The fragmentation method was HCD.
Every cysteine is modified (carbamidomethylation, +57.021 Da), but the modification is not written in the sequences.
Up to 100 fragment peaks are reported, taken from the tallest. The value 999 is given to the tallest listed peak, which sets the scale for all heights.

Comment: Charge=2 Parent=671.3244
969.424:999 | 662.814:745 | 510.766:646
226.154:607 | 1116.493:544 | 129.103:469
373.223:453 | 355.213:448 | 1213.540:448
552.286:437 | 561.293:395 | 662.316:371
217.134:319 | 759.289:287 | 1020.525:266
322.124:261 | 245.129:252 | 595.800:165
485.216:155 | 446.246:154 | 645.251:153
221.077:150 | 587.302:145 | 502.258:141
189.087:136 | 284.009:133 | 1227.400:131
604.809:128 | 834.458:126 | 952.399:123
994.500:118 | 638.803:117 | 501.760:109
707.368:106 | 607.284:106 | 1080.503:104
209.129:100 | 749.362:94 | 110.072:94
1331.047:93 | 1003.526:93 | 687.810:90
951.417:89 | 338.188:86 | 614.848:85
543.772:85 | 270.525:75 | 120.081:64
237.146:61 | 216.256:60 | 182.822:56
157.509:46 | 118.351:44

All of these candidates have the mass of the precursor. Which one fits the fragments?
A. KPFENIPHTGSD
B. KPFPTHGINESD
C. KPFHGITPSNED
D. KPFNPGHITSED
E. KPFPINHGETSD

E

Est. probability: 0.99
Annotated peaks:
221.077,y2
322.124,y3
645.251,y6
759.289,y7
969.424,y9
485.216,y9^2
1116.493,y10
1213.540,y11
607.284,y11^2
226.154,b2
373.223,b3
834.458,b7
446.246,b8^2
1020.525,b9
510.766,b9^2
561.293,b10^2
604.809,b11^2
951.417,y9-18
952.399,y9-17
209.129,b2-17
355.213,b3-18
501.760,b9-18^2
502.258,b9-17^2
552.286,b10-18^2
595.800,b11-18^2
662.316,prec-18^2
662.814,prec-17^2
189.087,TS internal
217.134,PF-28 internal
245.129,PF internal
110.072,immonium H
120.081,immonium F